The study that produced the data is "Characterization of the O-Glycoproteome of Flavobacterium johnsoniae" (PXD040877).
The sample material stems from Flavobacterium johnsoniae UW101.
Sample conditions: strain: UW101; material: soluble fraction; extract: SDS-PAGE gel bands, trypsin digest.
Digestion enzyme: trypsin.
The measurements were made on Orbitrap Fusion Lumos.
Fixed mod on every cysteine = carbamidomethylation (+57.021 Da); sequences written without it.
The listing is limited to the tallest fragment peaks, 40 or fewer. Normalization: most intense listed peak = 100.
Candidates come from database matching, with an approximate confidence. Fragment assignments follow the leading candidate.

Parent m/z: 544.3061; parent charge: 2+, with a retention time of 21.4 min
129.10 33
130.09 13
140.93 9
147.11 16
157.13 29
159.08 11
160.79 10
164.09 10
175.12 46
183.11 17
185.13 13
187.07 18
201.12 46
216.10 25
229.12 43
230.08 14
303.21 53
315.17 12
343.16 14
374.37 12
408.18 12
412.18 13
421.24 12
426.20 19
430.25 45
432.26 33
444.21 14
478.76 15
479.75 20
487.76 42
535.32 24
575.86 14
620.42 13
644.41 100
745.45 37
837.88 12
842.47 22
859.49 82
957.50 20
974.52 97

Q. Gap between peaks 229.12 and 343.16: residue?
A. Peak-to-peak difference 114.04; matches asparagine (N), residue mass 114.04.

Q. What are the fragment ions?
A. [(175.12, "y1 +R"), (303.21, "y2 +K"), (432.26, "y3 +E"), (644.41, "y5 +VI"), (745.45, "y6 +T"), (859.49, "y7 +N"), (430.25, "y7++"), (974.52, "y8 +D"), (487.76, "y8++"), (229.12, "b2 +ID"), (343.16, "b3 +N"), (444.21, "b4 +T"), (842.47, "y7-NH3"), (421.24, "y7-H2O++"), (957.50, "y8-NH3"), (478.76, "y8-H2O++"), (426.20, "b4-H2O"), (201.12, "a2"), (315.17, "a3"), (216.10, "int. NT"), (230.08, "int. DN")]

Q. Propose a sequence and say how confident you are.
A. IDNTVIEKR
Conf.: 99%

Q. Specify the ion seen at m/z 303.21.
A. The signal at m/z 303.21 is annotated y2: the last 2 residues (KR), charge 1+.